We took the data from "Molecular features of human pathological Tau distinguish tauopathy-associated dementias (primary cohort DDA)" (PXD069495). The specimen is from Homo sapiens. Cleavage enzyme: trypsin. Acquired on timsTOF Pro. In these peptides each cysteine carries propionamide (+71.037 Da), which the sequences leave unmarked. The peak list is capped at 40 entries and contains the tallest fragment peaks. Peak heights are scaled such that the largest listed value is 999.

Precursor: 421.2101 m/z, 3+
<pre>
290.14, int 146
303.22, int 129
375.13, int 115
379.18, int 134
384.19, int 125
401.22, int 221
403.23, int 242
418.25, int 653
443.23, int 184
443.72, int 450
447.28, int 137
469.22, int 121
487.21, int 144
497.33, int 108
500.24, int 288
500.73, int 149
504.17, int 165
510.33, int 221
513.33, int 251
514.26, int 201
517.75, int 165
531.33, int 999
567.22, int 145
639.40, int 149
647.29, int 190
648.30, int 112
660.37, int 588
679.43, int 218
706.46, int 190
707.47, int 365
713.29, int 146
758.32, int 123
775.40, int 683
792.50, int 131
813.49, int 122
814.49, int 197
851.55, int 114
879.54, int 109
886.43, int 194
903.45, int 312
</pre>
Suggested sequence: QVMQDELDRK
Confidence: very high, 99%
Modifications: none | Molecular formula: C51H88N16O19S | Calculated mass: 1260.6132 Da | Precursor error: -3.8 ppm | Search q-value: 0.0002 | From protein: Unconventional myosin-Va (MYO5A, Q9Y4I1) | Residues: 1170-1179 | Protein's organism: Homo sapiens
Labelled peaks: y2 at 303.22; internal MQD at 375.13; y3-NH3 at 401.22; y3 at 418.25; y7-H2O^2 at 443.23; y7-NH3^2 at 443.72; internal ELDR at 514.26; y8^2 at 517.75; y4 at 531.33; y5 at 660.37; b6-H2O at 713.29; y6 at 775.40; y7-NH3 at 886.43; y7 at 903.45